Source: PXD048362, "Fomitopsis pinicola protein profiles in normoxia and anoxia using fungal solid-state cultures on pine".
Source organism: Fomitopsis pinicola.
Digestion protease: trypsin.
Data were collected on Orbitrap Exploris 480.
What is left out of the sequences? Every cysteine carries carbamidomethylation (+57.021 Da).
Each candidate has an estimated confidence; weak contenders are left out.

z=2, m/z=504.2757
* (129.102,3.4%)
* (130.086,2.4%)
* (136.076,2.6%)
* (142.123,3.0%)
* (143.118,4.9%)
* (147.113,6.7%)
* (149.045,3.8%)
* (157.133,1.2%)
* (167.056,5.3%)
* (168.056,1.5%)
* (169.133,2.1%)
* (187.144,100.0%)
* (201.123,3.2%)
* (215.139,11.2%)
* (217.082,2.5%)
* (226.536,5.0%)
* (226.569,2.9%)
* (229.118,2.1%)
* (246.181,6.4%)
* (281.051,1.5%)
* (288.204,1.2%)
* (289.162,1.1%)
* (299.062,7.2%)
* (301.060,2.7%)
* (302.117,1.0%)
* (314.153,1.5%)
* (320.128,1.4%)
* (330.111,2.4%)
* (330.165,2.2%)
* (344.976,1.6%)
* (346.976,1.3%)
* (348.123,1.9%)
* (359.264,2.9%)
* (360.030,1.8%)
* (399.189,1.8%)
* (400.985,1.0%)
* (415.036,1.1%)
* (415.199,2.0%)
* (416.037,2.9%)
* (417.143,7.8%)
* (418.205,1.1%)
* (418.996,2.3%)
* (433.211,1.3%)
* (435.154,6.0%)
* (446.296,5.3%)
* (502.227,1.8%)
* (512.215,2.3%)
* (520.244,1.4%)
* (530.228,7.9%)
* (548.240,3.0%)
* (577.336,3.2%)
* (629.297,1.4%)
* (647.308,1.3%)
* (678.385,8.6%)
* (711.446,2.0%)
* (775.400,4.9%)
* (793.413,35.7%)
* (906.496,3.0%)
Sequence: TLDTMSLVK
Assignment confidence: 0.99
Chemical formula: C43H78N10O15S
Precursor mass error: -0.0 ppm
Explained intensity: 70%
Backbone bonds with an ion: 8 of 8
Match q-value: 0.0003
Neutral mass: 1006.537 Da
Peak labels:
129.102 → y1-18
130.086 → y1-17
147.113 → y1
187.144 → a2
201.123 → internal SL
215.139 → b2
217.082 → internal DT
229.118 → internal LD
246.181 → y2
302.117 → internal TMS-18
320.128 → internal TMS
330.111 → internal DTM-18
330.165 → b3
348.123 → internal DTM
359.264 → y3
433.211 → internal TMSL
435.154 → internal DTMS
446.296 → y4
577.336 → y5
678.385 → y6
775.400 → y7-18
793.413 → y7
906.496 → y8